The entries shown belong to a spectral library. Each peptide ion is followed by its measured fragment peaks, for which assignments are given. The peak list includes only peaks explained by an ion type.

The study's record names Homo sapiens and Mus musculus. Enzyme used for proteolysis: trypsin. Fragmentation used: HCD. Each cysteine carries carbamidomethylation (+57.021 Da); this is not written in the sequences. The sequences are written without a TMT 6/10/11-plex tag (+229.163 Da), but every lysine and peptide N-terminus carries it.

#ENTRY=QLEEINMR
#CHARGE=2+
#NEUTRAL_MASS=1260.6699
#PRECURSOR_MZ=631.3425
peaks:
158.091/7 y_1-NH3
175.117/54 y_1
230.168/100 whole tag
289.130/8 y_2-NH3
330.231/10 a_1
358.224/24 b_1
403.171/9 y_3-NH3
471.306/15 b_2
533.277/15 y_4
600.348/26 b_3
729.388/46 b_4
842.469/18 b_5
904.445/24 y_7
956.510/19 b_6
ID confidence: near certain

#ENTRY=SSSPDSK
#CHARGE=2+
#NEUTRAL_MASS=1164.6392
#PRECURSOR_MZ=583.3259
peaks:
230.169/100 whole tag
289.206/11 a_1
317.201/24 b_1
376.275/15 y_1
404.234/21 b_2
463.306/84 y_2
473.256/7 b_3-H2O
491.266/43 b_3
574.322/20 p-H2O++
578.334/6 y_3
675.386/46 y_4
703.344/68 b_5
762.416/16 y_5
790.369/4 b_6
849.446/19 y_6
ID confidence: near certain